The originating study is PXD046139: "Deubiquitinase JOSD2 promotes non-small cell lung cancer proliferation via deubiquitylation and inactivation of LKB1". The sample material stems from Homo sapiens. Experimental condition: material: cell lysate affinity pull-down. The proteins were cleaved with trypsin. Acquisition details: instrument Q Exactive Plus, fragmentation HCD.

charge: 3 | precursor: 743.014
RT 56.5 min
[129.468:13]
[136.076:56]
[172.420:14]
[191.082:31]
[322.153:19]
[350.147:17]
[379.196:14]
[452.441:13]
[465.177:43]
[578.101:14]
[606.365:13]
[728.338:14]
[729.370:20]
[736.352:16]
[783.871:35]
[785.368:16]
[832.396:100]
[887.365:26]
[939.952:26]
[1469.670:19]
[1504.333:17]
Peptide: YWDVPPPGFEHITPMQYK plus a sodium ion in place of a proton (+21.982 Da), site not determined (0.40)
Observed mass: 2226.020 Da
Matched peaks: immonium Y (136.076); a2 (322.153); b2 (350.147); b3 (465.177); y13(2+) (783.871); y14(2+) (832.396); y12 (1469.670)